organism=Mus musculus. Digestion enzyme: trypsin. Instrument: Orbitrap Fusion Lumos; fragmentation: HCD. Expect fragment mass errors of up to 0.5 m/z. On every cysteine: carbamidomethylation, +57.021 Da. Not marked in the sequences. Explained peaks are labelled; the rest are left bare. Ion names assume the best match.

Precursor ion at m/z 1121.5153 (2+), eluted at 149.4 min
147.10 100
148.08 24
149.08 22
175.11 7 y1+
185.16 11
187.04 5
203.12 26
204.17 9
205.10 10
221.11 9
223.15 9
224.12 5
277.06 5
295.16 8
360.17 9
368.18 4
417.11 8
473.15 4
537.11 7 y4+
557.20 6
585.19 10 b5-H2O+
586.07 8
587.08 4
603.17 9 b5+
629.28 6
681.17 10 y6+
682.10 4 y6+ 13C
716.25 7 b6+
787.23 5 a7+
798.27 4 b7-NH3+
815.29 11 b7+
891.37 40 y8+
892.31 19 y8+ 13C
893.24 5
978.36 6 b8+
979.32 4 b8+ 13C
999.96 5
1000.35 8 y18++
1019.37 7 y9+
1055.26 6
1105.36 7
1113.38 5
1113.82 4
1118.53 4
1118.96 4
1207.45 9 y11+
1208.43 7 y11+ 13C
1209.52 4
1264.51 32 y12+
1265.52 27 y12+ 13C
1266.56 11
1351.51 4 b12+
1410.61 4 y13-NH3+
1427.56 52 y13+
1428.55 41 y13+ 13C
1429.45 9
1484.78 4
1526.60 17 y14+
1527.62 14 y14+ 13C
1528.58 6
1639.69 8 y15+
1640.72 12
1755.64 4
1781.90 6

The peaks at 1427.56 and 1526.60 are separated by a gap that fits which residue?
The gap comes to 99.04. The residue that fits is valine (V), residue mass 99.07.

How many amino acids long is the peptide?
Peptide length = 20 residues.

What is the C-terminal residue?
Arginine, i.e. R.

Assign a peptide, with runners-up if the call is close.
WGPFDLVYGSTQPLGSSCDR
Certainty: 0.99

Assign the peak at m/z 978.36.
The signal at m/z 978.36 corresponds to b8+, namely the first 8 residues (WGPFDLVY), charge 1+.